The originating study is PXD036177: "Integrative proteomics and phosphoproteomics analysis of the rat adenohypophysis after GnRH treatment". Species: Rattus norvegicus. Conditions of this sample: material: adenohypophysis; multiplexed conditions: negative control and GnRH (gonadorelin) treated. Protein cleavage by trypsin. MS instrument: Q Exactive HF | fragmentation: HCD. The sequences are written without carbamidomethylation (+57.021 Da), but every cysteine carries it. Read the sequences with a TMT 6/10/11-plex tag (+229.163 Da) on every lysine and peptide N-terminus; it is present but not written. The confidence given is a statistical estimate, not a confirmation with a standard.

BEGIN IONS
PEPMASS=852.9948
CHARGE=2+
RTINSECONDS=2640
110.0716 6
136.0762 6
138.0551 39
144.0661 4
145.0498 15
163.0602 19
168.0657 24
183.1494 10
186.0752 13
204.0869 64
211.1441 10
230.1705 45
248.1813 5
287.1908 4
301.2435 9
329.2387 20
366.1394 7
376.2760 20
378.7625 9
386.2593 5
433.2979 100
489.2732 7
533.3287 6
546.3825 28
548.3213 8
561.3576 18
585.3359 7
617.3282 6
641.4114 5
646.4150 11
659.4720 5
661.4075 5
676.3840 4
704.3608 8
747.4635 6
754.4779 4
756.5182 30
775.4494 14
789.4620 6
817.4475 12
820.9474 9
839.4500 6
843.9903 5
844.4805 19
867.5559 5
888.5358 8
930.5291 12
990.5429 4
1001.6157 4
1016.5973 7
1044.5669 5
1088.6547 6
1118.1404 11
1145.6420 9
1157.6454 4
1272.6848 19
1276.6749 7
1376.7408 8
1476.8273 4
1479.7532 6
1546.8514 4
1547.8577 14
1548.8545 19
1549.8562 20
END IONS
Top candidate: VCQSLINLDGK (0.99)
Modified residues: only the fixed ones
Theoretical neutral mass: 1703.9646 Da
Precursor mass error: +6.1 ppm
Cleavages seen: 10 of 10
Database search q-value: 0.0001
Interpreted peaks:
ion	m/z
y1	376.2760
y2	433.2979
y3	548.3213
y4	661.4075
y5	775.4494
y6	888.5358
y7	1001.6157
y8	1088.6547
y10	1376.7408
b1	329.2387
b2	489.2732
b3	617.3282
b4	704.3608
b5	817.4475
b6	930.5291
b7	1044.5669
b8	1157.6454
b9	1272.6848
a1	301.2435
p-H2O 2+	843.9903
p-NH3 2+	844.4805
whole tag	230.1705